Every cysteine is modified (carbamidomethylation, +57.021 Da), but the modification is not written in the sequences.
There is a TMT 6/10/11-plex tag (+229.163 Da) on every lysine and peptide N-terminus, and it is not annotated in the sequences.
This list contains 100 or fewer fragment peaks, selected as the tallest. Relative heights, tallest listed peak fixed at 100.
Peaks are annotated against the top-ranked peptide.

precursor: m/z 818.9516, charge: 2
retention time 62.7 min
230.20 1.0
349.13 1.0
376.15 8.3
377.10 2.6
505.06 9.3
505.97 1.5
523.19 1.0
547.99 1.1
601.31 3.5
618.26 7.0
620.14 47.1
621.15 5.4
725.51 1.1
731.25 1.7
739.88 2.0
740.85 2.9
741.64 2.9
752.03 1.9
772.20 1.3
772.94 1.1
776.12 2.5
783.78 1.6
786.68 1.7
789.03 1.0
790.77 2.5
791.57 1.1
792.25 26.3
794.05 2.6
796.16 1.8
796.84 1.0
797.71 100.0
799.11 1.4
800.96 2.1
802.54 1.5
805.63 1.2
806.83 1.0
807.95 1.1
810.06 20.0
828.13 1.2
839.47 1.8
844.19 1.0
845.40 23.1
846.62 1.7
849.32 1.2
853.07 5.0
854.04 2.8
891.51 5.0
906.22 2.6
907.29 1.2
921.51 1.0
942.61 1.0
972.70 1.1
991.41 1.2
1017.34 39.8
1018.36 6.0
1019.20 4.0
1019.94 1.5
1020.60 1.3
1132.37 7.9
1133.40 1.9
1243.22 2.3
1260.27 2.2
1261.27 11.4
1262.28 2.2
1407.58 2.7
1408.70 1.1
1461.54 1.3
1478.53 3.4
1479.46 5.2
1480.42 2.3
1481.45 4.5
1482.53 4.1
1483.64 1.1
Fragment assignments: 376.15 y(1) | 505.06 y(2) or b(2) | 601.31 y(3)-NH3 | 618.26 y(3) | 620.14 b(3) | 621.15 b(3) 13C | 792.25 b(5) | 810.06 precursor-H2O++ | 845.40 y(5) | 906.22 b(6) | 907.29 b(6) 13C | 1017.34 y(7) | 1018.36 y(7) 13C | 1260.27 y(9) | 1261.27 b(9) | 1262.28 b(9) 13C
Proposed peptides: {"FQDGDNILEK": "high, 99%"}
Molecular formula: C67[13C]8H119N15[15N]2O23 | Theoretical neutral mass: 1635.8874 Da | Bond coverage: 6 of 9 | Observed mass: 1635.889 Da | Order taken from the database: Q2-D3, G4-D5, L8-E9

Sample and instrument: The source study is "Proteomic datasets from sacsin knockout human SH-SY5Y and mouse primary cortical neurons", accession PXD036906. Organism of origin: Mus musculus. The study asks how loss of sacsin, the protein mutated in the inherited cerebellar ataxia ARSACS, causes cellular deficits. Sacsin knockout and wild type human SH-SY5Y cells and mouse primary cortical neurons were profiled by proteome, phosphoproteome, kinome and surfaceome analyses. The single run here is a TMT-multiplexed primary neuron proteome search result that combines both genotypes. Digestion of the proteins employed trypsin. Tandem mass spectra were obtained by CID. The fragment scans are low resolution (about ±0.5 m/z).